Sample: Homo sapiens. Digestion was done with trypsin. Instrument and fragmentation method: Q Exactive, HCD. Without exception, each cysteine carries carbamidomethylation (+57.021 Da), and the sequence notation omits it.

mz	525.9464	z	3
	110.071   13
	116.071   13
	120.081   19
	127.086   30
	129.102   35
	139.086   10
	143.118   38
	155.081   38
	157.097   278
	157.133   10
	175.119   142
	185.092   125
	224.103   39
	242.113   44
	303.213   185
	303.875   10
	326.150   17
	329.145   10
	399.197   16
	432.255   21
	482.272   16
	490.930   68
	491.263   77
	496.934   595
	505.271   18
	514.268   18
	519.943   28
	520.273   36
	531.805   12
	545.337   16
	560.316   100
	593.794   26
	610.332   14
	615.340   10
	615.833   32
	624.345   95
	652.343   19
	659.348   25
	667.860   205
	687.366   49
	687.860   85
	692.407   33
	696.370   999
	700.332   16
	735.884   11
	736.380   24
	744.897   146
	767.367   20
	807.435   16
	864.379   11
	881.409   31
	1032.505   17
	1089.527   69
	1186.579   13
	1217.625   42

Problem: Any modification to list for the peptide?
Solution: No modifications to list.

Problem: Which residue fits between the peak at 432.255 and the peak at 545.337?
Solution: A gap of 113.082 fits leucine or isoleucine (L/I), residue mass 113.084.

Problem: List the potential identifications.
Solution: SPGSQGVRDFIEKR
Match confidence: 99%

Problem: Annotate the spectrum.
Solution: y1+ 175.119 | y2+ 303.213 | y3+ 432.255 | y4+ 545.337 | y5+ 692.407 | y6+ 807.435 | y7++ 482.272 | y8++ 531.805 | y9++ 560.316 | y10++ 624.345 | y11++ 667.860 | y12++ 696.370 | y13++ 744.897 | y13+++ 496.934 | b2+ 185.092 | b3+ 242.113 | b4+ 329.145 | y10-H2O++ 615.340 | y10-NH3++ 615.833 | y11-NH3++ 659.348 | y12-H2O++ 687.366 | y12-NH3++ 687.860 | y13-NH3++ 736.380 | b3-H2O+ 224.103 | a2+ 157.097 | precursor-H2O+++ 519.943 | precursor-NH3+++ 520.273 | PG-CO internal 127.086 | PG internal 155.081 | imm(F) 120.081